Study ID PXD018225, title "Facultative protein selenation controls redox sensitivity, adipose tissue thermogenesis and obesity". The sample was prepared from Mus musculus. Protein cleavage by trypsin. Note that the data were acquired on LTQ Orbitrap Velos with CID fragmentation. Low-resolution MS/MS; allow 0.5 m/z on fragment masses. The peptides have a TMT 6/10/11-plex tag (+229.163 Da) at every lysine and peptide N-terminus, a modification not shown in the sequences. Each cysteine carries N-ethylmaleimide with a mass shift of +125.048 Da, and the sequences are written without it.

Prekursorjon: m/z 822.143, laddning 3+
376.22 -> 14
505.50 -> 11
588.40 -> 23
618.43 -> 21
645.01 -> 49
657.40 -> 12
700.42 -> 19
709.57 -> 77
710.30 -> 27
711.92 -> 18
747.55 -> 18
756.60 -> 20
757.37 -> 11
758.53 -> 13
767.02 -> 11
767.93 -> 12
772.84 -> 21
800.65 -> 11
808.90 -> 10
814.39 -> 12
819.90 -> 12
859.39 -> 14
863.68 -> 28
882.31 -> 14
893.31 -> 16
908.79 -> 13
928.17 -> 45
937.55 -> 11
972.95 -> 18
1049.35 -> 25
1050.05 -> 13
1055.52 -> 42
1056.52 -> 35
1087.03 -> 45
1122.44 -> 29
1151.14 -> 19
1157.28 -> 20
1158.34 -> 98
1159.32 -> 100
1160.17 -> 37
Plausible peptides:
1) LLQYKSPAENIDNSGK (confidence 40%)
Measured neutral mass: 2463.407 Da
Ions assigned: 645.01 (b7++) | 747.55 (b4) | 972.95 (b13++) | 859.39 (y12++) | 376.22 (y1)